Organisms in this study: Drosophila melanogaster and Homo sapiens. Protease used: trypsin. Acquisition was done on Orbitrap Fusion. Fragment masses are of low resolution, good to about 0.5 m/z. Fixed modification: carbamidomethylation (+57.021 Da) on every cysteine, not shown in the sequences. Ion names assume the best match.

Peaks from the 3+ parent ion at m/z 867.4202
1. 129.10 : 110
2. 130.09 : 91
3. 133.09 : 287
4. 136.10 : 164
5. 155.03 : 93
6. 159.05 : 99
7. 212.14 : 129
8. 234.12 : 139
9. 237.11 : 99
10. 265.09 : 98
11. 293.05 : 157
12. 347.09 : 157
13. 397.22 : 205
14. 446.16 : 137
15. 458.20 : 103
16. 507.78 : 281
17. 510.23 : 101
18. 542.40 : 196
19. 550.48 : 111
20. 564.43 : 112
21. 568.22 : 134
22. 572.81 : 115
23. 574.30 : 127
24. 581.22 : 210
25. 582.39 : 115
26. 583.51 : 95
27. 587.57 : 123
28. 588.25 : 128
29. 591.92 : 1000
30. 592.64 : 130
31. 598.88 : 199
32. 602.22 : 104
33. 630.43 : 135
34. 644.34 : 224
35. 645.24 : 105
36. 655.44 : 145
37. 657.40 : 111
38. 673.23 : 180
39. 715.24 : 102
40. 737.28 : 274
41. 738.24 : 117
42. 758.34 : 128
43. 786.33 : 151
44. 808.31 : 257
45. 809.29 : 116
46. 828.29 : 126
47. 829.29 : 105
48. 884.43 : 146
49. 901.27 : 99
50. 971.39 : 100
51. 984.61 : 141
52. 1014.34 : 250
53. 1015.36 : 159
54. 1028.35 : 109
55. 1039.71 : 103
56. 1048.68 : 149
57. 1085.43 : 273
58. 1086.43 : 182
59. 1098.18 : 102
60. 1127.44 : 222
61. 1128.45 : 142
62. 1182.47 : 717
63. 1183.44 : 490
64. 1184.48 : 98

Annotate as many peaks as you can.
234.12 y2 +SK, 397.22 y3 +Y, 510.23 y4 +I, 581.22 y5 +A, 737.28 y7 +GV, 808.31 y8 +A, 971.39 y9 +Y, 1028.35 y10 +G, 1182.47 y12 +PG, 591.92 y12++, 657.40 y13++ +M, 568.22 b5, 828.29 b7 +PY, 1014.34 b8 +W, 507.78 b8++, 1127.44 b9 +L, 564.43 b9++, 644.34 b10++ +C, 758.34 b12++ +MP, 1085.43 y11 or y19++, 136.10 immonium Y, 159.05 immonium W, 738.24 y7 13C, 809.29 y8 13C, 1015.36 b8 13C, 1128.45 b9 13C, 1183.44 y12 13C

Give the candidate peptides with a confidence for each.
LPGYHPYWLCMPGGYAGVAIYSK - near certain